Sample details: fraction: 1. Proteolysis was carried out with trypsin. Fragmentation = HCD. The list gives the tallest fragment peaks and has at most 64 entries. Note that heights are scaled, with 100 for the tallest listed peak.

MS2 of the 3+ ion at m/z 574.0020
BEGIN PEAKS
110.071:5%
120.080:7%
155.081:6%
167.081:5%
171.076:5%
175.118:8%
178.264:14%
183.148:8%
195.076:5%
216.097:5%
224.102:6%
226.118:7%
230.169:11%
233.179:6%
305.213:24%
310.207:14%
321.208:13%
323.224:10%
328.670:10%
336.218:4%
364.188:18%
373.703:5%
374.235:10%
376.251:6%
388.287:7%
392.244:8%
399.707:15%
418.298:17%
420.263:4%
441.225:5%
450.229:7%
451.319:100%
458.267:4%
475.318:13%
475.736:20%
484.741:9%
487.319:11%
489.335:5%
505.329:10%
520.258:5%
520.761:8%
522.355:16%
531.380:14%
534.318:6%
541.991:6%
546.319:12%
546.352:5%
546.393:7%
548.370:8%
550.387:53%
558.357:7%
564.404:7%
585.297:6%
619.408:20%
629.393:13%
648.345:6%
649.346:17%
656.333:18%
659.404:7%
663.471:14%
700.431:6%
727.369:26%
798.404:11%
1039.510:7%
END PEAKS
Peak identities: 305.213 (tag ion) | 451.319 (y1) | 487.319 (b2-98) | 550.387 (y2) | 558.357 (b3-98) | 585.297 (b2) | 629.393 (b4-98) | 656.333 (b3) | 663.471 (y3) | 700.431 (b5-98) | 727.369 (b4) | 798.404 (b5) | 1039.510 (b8-18)
Ranked matches:
1. [TMTpro]-S[Phospho]IAAATSALVK[TMTpro], probability 90%
PTMs: a TMTpro tag on the N-terminus, phosphorylation on S1 and a TMTpro tag on K11; Error: +0.7 ppm; Backbone bonds with an ion: 7 of 10; Order not shown by the fragments: S1-I2, T6-A8